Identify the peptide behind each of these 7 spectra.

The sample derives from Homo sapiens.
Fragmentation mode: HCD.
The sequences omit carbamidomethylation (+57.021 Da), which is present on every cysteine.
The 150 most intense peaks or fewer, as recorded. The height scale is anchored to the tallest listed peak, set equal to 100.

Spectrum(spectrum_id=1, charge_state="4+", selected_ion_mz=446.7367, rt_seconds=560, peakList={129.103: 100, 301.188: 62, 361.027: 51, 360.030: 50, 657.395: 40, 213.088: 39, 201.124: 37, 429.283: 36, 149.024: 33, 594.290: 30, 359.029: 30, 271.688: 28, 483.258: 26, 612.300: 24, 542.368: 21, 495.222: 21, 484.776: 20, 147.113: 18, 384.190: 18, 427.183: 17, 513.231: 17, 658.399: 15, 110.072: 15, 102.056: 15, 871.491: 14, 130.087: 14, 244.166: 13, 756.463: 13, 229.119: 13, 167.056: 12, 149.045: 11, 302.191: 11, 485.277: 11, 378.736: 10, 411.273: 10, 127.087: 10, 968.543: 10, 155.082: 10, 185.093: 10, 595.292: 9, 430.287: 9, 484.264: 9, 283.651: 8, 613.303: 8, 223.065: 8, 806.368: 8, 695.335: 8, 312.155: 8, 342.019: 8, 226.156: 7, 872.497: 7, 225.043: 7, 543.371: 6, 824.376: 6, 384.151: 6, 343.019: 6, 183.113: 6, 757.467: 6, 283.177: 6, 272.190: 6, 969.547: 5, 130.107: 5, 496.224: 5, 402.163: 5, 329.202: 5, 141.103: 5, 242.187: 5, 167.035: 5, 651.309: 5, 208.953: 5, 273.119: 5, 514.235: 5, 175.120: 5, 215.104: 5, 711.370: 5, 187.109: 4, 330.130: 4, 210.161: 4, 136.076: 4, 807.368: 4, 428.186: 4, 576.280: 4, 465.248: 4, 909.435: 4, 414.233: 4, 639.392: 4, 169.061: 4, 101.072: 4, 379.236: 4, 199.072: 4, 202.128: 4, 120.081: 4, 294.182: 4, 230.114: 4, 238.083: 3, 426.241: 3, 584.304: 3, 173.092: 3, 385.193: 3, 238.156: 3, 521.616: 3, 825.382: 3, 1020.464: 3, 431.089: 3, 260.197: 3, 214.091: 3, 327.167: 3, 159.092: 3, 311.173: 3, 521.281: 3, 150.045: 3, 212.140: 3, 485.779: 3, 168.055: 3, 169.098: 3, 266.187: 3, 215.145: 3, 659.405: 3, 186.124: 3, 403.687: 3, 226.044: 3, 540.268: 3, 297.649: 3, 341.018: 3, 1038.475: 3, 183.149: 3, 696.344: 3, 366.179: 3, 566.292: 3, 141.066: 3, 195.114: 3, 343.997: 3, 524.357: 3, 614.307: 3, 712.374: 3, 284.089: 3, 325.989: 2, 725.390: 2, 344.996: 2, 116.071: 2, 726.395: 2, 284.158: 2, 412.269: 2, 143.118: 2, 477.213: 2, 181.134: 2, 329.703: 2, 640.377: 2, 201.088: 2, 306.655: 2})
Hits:
* (+43.01)-VEGEMKVPDVDIKGPK: 99%
Explained intensity: 42%
Cleavages seen: 9 of 15
Taxon: Homo sapiens
Neutral mass: 1782.918 Da
Ion assignments:
102.056,Imm-E
129.103,y1-H2O
130.087,y1-NH3
130.107,y1-H2O isotope
147.113,y1
215.145,y4^2+
226.156,y2-H2O
244.166,y2
271.688,y5^2+
272.190,y5^2+ isotope
283.177,y3-H2O
284.158,y3-NH3
301.188,y3
302.191,y3 isotope
312.155,int VPD
329.202,y6^2+
329.703,y6^2+ isotope
330.130,int DVD
378.736,y7^2+
379.236,y7^2+ isotope
411.273,y4-H2O
414.233,int DIKG
427.183,int PDVD
428.186,int PDVD isotope
429.283,y4
430.287,y4 isotope
484.776,y9^2+
485.277,y9^2+ isotope
485.779,y9^2+ 2nd isotope
540.268,int PDVDI
542.368,y5
543.371,y5 isotope
657.395,y6
658.399,y6 isotope
659.405,y6 2nd isotope
756.463,y7
757.467,y7 isotope
871.491,y8
872.497,y8 isotope
968.543,y9
969.547,y9 isotope

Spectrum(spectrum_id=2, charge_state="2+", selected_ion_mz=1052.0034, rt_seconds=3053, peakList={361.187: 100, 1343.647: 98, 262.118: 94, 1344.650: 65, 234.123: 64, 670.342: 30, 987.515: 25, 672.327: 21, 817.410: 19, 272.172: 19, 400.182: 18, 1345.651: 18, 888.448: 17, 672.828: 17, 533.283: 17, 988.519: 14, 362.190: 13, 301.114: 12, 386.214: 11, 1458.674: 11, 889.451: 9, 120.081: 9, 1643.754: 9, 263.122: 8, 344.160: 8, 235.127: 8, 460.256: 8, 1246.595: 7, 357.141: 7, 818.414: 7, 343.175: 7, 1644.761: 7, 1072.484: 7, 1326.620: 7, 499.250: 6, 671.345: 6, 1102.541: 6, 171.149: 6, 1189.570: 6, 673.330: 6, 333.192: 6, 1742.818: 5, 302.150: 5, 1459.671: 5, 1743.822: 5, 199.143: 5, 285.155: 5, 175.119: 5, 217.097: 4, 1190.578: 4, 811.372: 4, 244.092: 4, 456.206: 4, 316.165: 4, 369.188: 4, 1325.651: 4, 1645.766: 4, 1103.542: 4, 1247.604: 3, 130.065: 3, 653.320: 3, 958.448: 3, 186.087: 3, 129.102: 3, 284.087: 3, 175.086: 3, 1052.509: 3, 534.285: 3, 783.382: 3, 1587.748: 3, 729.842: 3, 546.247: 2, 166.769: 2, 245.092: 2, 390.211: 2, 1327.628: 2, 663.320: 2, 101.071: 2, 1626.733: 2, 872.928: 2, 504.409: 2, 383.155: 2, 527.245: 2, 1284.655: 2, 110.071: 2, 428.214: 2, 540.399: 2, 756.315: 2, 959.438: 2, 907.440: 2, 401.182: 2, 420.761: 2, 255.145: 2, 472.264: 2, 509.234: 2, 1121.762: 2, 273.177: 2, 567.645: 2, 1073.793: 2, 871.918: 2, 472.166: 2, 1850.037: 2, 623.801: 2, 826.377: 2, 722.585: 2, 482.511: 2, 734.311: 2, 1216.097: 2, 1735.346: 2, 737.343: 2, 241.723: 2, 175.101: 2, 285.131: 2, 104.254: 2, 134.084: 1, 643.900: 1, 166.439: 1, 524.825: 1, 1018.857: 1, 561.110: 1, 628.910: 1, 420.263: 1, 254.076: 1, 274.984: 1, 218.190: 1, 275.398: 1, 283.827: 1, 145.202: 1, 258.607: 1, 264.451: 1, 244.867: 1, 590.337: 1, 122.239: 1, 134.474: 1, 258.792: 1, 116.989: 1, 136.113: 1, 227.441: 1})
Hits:
* NFVVGQDPGSDVAFHFNPR: 99%
Explained intensity: 86%
Cleavages seen: 16 of 18
Taxon: Homo sapiens
Neutral mass: 2101.992 Da
Ion assignments:
101.071,Imm-Q
110.071,Imm-H
120.081,Imm-F
171.149,int VV-CO
175.119,y1
186.087,int GQ
199.143,int VV
234.123,a2
235.127,a2 isotope
244.092,int QD
245.092,b2-NH3
255.145,y2-NH3
262.118,b2
263.122,b2 isotope
272.172,y2
273.177,y2 isotope
285.155,int VGQ
301.114,int GQD
333.192,a3
343.175,b3-H2O
344.160,b3-NH3
357.141,int DPGS
361.187,b3
362.190,b3 isotope
369.188,y3-NH3
386.214,y3
400.182,int VGQD
401.182,int VGQD isotope
456.206,int PGSDV
460.256,b4
527.245,int PGSDVA
533.283,y4
534.285,y4 isotope
546.247,int FHFN
623.801,y11^2+
653.320,y5-NH3
663.320,y12-H2O^2+
670.342,y5
671.345,y5 isotope
672.327,y12^2+
672.828,y12^2+ isotope
673.330,y12^2+ 2nd isotope
729.842,y13^2+
817.410,y6
818.414,y6 isotope
871.918,y16^2+
888.448,y7
889.451,y7 isotope
987.515,y8
988.519,y8 isotope
1102.541,y9
1103.542,y9 isotope
1189.570,y10
1190.578,y10 isotope
1246.595,y11
1247.604,y11 isotope
1326.620,y12-NH3
1327.628,y12-NH3 isotope
1343.647,y12
1344.650,y12 isotope
1345.651,y12 2nd isotope
1458.674,y13
1459.671,y13 isotope
1626.733,y15-NH3
1643.754,y15
1644.761,y15 isotope
1645.766,y15 2nd isotope
1742.818,y16
1743.822,y16 isotope

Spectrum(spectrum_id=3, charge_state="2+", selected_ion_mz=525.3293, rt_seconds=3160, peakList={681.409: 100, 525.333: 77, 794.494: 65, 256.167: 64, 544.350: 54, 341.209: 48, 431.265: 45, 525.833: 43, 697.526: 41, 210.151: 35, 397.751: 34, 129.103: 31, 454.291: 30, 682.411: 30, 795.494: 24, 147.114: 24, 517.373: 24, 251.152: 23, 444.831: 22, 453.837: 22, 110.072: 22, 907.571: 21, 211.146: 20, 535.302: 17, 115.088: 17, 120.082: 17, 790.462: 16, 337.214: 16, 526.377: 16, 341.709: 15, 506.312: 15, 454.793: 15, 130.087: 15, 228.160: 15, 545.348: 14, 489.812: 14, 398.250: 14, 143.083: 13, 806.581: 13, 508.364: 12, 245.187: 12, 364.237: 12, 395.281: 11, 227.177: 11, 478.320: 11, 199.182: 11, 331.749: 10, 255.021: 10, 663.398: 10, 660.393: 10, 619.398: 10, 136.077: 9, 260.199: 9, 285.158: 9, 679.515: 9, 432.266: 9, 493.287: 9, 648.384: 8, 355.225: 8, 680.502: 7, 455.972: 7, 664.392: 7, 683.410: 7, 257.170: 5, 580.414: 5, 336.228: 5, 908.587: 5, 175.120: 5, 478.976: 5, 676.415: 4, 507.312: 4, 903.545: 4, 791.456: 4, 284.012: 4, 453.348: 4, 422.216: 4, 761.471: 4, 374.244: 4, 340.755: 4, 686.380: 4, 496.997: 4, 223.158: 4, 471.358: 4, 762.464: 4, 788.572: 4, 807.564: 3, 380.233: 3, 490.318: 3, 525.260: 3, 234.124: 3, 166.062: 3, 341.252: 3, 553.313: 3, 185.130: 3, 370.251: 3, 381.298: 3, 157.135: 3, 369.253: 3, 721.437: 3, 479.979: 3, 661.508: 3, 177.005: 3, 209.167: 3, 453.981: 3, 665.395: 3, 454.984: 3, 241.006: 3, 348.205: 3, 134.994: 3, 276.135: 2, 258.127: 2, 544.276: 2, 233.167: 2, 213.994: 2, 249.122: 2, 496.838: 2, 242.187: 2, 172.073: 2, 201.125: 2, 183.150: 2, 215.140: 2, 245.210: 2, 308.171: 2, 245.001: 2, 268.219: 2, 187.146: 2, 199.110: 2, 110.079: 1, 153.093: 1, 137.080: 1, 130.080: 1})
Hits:
* AAILHLGNLK: 99%
Explained intensity: 64%
Cleavages seen: 9 of 9
Taxon: Homo sapiens
Neutral mass: 1048.644 Da
Ion assignments:
110.072,Imm-H
115.088,a2
129.103,y1-H2O
130.087,y1-NH3
143.083,b2
147.114,y1
157.135,int AI-CO
172.073,int GN
185.130,int AI
199.182,int IL-CO
223.158,int LH-CO
227.177,int IL
242.187,y2-H2O
251.152,int LH
256.167,b3
257.170,b3 isotope
260.199,y2
285.158,int LGN
308.171,int HLG
341.209,y6^2+
341.709,y6^2+ isotope
364.237,int ILH
369.253,b4
374.244,y3
397.751,y7^2+
398.250,y7^2+ isotope
422.216,int HLGN
431.265,y4
432.266,y4 isotope
454.291,y8^2+
454.793,y8^2+ isotope
478.320,a5
489.812,y9^2+
490.318,y9^2+ isotope
506.312,b5
507.312,b5 isotope
525.333,precursor^2+
525.833,precursor^2+ isotope
544.350,y5
619.398,b6
676.415,b7
681.409,y6
682.411,y6 isotope
683.410,y6 2nd isotope
762.464,a8
790.462,b8
794.494,y7
795.494,y7 isotope
903.545,b9
907.571,y8

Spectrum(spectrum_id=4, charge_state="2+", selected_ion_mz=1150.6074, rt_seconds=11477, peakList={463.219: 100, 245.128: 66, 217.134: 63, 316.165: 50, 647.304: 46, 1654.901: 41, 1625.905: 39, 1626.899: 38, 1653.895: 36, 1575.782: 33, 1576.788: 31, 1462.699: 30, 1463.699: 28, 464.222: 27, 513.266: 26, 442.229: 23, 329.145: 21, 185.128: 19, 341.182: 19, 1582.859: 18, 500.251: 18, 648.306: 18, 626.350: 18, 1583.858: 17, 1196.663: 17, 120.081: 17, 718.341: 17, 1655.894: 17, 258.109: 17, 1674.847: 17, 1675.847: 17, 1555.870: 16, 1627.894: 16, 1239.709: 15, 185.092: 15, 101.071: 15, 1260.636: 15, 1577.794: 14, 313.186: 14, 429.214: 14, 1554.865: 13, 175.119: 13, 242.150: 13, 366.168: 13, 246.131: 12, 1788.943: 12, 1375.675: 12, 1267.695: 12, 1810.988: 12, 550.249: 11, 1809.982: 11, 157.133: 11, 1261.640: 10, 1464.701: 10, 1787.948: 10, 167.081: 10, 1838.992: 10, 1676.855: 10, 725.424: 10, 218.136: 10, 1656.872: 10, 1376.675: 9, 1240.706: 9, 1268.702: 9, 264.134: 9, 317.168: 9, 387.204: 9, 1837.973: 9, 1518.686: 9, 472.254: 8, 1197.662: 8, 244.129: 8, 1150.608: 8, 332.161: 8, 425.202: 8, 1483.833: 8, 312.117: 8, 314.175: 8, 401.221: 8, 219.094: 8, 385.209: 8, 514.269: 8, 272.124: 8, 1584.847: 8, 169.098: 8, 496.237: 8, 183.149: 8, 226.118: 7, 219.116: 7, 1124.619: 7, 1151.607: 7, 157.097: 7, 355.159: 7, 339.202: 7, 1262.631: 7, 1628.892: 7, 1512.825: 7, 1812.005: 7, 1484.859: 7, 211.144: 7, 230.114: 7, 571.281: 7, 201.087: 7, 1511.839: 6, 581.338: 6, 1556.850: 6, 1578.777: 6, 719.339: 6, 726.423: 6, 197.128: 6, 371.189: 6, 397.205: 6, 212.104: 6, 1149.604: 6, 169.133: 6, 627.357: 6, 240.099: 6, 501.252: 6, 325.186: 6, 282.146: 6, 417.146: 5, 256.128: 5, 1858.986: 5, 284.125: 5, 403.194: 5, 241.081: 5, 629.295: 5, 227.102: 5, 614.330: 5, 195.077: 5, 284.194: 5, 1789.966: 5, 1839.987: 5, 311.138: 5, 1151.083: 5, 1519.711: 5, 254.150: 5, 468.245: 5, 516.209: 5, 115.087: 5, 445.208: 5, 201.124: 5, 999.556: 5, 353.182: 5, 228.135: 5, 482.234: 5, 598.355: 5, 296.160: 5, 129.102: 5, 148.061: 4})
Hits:
* ALQEALVLSDRAPFAAPSPFAE: 99%
Explained intensity: 81%
Cleavages seen: 18 of 21
Taxon: Homo sapiens
Neutral mass: 2299.200 Da
Ion assignments:
101.071,Imm-Q
120.081,Imm-F
148.061,y1
157.097,int PS-CO
157.133,a2
167.081,int PS-H2O
169.098,int AP
185.092,int PS
185.128,b2
201.087,y2-H2O
201.124,int LS
217.134,int PF-CO
218.136,int PF-CO isotope
219.094,y2
230.114,int QE-CO
240.099,int QE-H2O
242.150,int LQ
245.128,int PF
246.131,int PF isotope
256.128,int APS
258.109,int QE
264.134,int PSP-H2O
282.146,int PSP
296.160,b3-NH3
313.186,b3
316.165,int APF
317.168,int APF isotope
329.145,int QEA
332.161,int SPF
353.182,int APSP
366.168,y3
387.204,int APFA
403.194,int SPFA
425.202,b4-NH3
429.214,int PSPF
442.229,b4
445.208,y4-H2O
463.219,y4
464.222,y4 isotope
472.254,int LSDR
496.237,b5-NH3
500.251,int PSPFA
501.252,int PSPFA isotope
513.266,b5
514.269,b5 isotope
550.249,y5
598.355,a6
626.350,b6
627.357,b6 isotope
629.295,y6-H2O
647.304,y6
648.306,y6 isotope
718.341,y7
719.339,y7 isotope
725.424,b7
726.423,b7 isotope
1196.663,b11
1197.662,b11 isotope
1239.709,a12
1240.706,a12 isotope
1260.636,y12
1261.640,y12 isotope
1267.695,b12
1268.702,b12 isotope
1375.675,y13
1376.675,y13 isotope
1462.699,y14
1463.699,y14 isotope
1464.701,y14 2nd isotope
1554.865,a15
1555.870,a15 isotope
1575.782,y15
1576.788,y15 isotope
1577.794,y15 2nd isotope
1582.859,b15
1583.858,b15 isotope
1625.905,a16
1626.899,a16 isotope
1627.894,a16 2nd isotope
1628.892,a16 3rd isotope
1653.895,b16
1654.901,b16 isotope
1655.894,b16 2nd isotope
1674.847,y16
1675.847,y16 isotope
1676.855,y16 2nd isotope
1787.948,y17
1788.943,y17 isotope
1809.982,a18
1810.988,a18 isotope
1812.005,a18 2nd isotope
1837.973,b18
1838.992,b18 isotope
1839.987,b18 2nd isotope
1858.986,y18

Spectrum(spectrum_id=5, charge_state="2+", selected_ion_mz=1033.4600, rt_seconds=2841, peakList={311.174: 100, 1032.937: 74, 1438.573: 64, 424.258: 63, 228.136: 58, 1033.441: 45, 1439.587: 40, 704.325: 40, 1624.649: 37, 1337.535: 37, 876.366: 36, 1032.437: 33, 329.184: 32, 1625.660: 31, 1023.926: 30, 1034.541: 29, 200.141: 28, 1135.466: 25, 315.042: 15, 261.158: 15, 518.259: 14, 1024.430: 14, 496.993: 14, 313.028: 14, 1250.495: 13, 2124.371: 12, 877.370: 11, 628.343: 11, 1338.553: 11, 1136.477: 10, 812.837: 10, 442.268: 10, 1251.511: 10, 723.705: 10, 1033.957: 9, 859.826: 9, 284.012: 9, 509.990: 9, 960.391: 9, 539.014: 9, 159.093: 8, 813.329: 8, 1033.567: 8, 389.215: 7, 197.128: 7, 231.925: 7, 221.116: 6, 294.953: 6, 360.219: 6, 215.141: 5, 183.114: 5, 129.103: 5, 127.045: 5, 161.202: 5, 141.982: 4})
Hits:
* NLTLWTSDMQGDGEEQNK: 90%
Explained intensity: 63%
Cleavages seen: 12 of 17
Taxon: Homo sapiens
Neutral mass: 2064.905 Da
Ion assignments:
129.103,y1-H2O
159.093,Imm-W
197.128,int LT-H2O
200.141,a2
215.141,int LT
228.136,b2
261.158,y2
311.174,b3-H2O
329.184,b3
389.215,y3
424.258,b4-H2O
442.268,b4
518.259,y4
628.343,b5
704.325,y6
812.837,y14^2+
876.366,y8
877.370,y8 isotope
1135.466,y10
1136.477,y10 isotope
1250.495,y11
1337.535,y12
1438.573,y13
1439.587,y13 isotope
1624.649,y14
1625.660,y14 isotope

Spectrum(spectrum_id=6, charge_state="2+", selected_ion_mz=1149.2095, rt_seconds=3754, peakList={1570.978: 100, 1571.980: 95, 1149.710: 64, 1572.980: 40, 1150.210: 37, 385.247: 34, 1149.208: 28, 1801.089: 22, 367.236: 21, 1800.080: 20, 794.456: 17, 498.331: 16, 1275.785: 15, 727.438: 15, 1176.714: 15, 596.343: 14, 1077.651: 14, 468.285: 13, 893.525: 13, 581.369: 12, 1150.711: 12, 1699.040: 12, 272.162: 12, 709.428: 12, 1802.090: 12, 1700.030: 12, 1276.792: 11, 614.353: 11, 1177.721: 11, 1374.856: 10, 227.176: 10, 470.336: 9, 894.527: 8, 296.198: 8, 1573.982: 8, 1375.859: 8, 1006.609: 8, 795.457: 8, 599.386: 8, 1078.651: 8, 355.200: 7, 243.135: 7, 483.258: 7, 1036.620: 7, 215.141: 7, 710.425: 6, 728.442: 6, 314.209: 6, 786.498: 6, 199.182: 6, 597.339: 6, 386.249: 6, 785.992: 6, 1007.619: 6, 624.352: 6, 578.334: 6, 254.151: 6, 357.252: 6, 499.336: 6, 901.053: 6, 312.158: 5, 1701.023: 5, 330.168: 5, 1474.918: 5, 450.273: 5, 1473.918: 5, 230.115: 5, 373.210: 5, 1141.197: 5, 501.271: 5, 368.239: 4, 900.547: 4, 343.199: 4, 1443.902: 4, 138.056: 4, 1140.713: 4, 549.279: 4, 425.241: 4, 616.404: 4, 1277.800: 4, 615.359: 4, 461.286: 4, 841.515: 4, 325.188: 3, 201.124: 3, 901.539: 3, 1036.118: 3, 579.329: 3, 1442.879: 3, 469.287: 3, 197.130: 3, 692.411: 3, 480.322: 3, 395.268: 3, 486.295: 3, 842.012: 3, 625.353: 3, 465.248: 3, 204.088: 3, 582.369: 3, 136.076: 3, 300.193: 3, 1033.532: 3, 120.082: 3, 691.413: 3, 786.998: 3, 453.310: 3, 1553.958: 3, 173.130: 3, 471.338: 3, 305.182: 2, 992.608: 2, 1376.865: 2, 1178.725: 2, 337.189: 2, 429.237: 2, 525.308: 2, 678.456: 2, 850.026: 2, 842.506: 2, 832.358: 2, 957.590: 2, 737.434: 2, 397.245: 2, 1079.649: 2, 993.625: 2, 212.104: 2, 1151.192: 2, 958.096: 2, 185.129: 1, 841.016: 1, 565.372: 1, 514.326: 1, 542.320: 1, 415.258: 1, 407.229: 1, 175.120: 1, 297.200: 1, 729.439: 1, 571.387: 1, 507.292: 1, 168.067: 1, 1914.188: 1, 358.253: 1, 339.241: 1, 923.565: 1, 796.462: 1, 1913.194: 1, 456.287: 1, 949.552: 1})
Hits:
* ILSAITQPVVVVAIVGLYRTGK: 99%
Explained intensity: 82%
Cleavages seen: 18 of 21
Neutral mass: 2296.404 Da
Ion assignments:
136.076,Imm-Y
173.130,int LS-CO
185.129,int AI
197.130,int PV
199.182,a2
201.124,int LS
212.104,int TQ-H2O
215.141,int IT
227.176,b2
230.115,int TQ
254.151,int LSA-H2O
272.162,int LSA
296.198,b3-H2O
297.200,b3-H2O isotope
305.182,y3
314.209,b3
325.188,int QPV
343.199,int ITQ
357.252,a4
358.253,a4 isotope
367.236,b4-H2O
368.239,b4-H2O isotope
373.210,int SAIT
385.247,b4
386.249,b4 isotope
395.268,int PVVV
461.286,y4
470.336,a5
471.338,a5 isotope
480.322,b5-H2O
498.331,b5
499.336,b5 isotope
565.372,int PVVVVA
581.369,b6-H2O
582.369,b6-H2O isotope
624.352,y5
625.353,y5 isotope
709.428,b7-H2O
710.425,b7-H2O isotope
727.438,b7
728.442,b7 isotope
729.439,b7 2nd isotope
737.434,y6
785.992,y15^2+
786.498,y15^2+ isotope
786.998,y15^2+ 2nd isotope
794.456,y7
795.457,y7 isotope
796.462,y7 2nd isotope
841.016,y16-H2O^2+
841.515,y16-NH3^2+
842.012,y16-NH3^2+ isotope
842.506,y16-NH3^2+ 2nd isotope
850.026,y16^2+
893.525,y8
894.527,y8 isotope
900.547,y17^2+
901.053,y17^2+ isotope
923.565,b9
992.608,y19^2+
1006.609,y9
1007.619,y9 isotope
1036.118,y20^2+
1036.620,y20^2+ isotope
1077.651,y10
1078.651,y10 isotope
1079.649,y10 2nd isotope
1149.208,precursor^2+
1149.710,precursor^2+ isotope
1150.210,precursor^2+ 2nd isotope
1150.711,precursor^2+ 3rd isotope
1176.714,y11
1177.721,y11 isotope
1178.725,y11 2nd isotope
1275.785,y12
1276.792,y12 isotope
1277.800,y12 2nd isotope
1374.856,y13
1375.859,y13 isotope
1376.865,y13 2nd isotope
1473.918,y14
1474.918,y14 isotope
1553.958,y15-NH3
1570.978,y15
1571.980,y15 isotope
1572.980,y15 2nd isotope
1573.982,y15 3rd isotope
1699.040,y16
1700.030,y16 isotope
1701.023,y16 2nd isotope
1800.080,y17
1801.089,y17 isotope
1802.090,y17 2nd isotope

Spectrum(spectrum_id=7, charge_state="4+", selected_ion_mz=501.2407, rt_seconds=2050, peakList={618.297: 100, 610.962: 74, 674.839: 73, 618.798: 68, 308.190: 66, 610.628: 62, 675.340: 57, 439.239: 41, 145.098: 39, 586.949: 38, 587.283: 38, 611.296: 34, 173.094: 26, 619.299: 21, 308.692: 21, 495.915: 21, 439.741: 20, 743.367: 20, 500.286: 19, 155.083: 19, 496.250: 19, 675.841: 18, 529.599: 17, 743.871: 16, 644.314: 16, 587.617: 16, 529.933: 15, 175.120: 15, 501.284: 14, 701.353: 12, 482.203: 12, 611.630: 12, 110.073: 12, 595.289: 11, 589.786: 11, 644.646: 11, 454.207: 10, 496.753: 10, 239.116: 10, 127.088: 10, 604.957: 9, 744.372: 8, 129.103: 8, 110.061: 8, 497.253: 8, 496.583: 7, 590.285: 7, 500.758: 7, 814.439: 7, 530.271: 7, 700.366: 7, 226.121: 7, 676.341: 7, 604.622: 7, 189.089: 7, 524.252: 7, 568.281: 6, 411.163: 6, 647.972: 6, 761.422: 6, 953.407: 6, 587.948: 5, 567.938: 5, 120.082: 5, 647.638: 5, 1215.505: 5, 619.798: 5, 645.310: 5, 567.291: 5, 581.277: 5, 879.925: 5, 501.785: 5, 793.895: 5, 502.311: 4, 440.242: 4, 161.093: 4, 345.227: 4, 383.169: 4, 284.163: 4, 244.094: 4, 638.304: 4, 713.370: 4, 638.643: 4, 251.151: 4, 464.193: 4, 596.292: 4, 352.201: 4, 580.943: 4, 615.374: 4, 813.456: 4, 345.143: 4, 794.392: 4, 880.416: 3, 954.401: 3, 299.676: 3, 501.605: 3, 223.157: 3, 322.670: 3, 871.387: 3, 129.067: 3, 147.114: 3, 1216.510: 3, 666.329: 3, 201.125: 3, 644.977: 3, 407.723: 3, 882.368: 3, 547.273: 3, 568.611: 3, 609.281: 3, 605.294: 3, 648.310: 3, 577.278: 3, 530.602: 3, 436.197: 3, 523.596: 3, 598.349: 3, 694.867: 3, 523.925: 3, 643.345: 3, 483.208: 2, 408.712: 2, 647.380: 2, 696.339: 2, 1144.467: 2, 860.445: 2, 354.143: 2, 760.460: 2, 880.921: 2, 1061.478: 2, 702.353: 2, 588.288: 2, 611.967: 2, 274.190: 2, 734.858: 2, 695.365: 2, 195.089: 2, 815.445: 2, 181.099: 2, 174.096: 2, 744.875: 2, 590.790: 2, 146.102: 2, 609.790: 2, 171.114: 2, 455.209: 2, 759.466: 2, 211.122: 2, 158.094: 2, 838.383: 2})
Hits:
* ATAGDTHLGGEDFDNRLVN: 90%
Explained intensity: 74%
Cleavages seen: 11 of 18
Neutral mass: 2000.934 Da
Ion assignments:
110.073,Imm-H
120.082,Imm-F
129.067,int AG
145.098,a2
146.102,a2 isotope
155.083,b2-H2O
171.114,int LG
173.094,b2
174.096,b2 isotope
211.122,int TH-CO
226.121,b3-H2O
239.116,int TH
244.094,int AGD
299.676,y5-NH3^2+
308.190,y5^2+
308.692,y5^2+ isotope
352.201,int THL
439.239,y7^2+
439.741,y7^2+ isotope
440.242,y7^2+ 2nd isotope
495.915,y13^3+
496.250,y13^3+ isotope
496.583,y13^3+ 2nd isotope
529.599,y14^3+
529.933,y14^3+ isotope
530.271,y14^3+ 2nd isotope
530.602,y14^3+ 3rd isotope
567.938,y15^3+
581.277,y10-NH3^2+
586.949,y16^3+
587.283,y16^3+ isotope
587.617,y16^3+ 2nd isotope
587.948,y16^3+ 3rd isotope
589.786,y10^2+
590.285,y10^2+ isotope
590.790,y10^2+ 2nd isotope
610.628,y17^3+
610.962,y17^3+ isotope
611.296,y17^3+ 2nd isotope
611.630,y17^3+ 3rd isotope
618.297,y11^2+
618.798,y11^2+ isotope
619.299,y11^2+ 2nd isotope
619.798,y11^2+ 3rd isotope
644.314,y18^3+
644.646,y18^3+ isotope
644.977,y18^3+ 2nd isotope
645.310,y18^3+ 3rd isotope
666.329,y12-NH3^2+
674.839,y12^2+
675.340,y12^2+ isotope
675.841,y12^2+ 2nd isotope
676.341,y12^2+ 3rd isotope
713.370,y6-NH3
734.858,y13-NH3^2+
743.367,y13^2+
743.871,y13^2+ isotope
744.372,y13^2+ 2nd isotope
744.875,y13^2+ 3rd isotope
793.895,y14^2+
794.392,y14^2+ isotope
860.445,y7-NH3
879.925,y16^2+